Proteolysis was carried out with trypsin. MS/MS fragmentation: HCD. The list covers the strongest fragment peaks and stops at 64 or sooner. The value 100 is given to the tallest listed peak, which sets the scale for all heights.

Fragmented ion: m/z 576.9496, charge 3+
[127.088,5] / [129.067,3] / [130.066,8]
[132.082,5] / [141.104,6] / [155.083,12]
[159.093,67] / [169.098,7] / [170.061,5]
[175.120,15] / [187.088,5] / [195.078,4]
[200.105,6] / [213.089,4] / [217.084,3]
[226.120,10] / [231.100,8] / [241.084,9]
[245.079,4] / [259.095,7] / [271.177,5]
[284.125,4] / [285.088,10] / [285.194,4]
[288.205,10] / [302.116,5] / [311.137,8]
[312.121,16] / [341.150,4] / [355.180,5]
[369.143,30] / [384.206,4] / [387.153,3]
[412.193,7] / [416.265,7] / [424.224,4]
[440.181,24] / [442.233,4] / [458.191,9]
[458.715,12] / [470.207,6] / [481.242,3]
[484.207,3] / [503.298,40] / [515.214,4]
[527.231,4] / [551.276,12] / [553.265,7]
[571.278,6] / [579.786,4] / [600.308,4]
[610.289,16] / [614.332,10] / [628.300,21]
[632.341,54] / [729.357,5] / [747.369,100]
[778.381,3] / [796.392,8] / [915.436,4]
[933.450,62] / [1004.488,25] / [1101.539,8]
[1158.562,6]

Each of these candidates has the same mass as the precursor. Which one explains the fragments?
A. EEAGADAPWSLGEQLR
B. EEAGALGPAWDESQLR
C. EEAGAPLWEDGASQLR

EEAGALGPAWDESQLR, choice B. The b and y ion matches total 6 for A, 18 for B and 7 for C.

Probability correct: 99%
Peak identities: 175.120 (y1), 288.205 (y2), 416.265 (y3), 503.298 (y4), 632.341 (y5), 747.369 (y6), 933.450 (y7), 1004.488 (y8), 1101.539 (y9), 551.276 (y9 2+), 1158.562 (y10), 579.786 (y10 2+), 259.095 (b2), 387.153 (b4), 458.191 (b5), 571.278 (b6), 628.300 (b7), 796.392 (b9), 271.177 (y2-NH3), 614.332 (y5-H2O), 729.357 (y6-H2O), 915.436 (y7-H2O), 458.715 (y7-NH3 2+), 241.084 (b2-H2O), 312.121 (b3-H2O), 369.143 (b4-H2O), 440.181 (b5-H2O), 553.265 (b6-H2O), 610.289 (b7-H2O), 778.381 (b9-H2O), 231.100 (a2), 600.308 (a7), 127.088 (internal-GP-CO), 129.067 (internal-AG), 141.104 (internal-PA-CO), 155.083 (internal-GP), 169.098 (internal-PA), 200.105 (internal-AGA), 217.084 (internal-ES), 226.120 (internal-GPA), 245.079 (internal-DE), 302.116 (internal-WD), 355.180 (internal-PAW), 470.207 (internal-PAWD), 159.093 (imm W)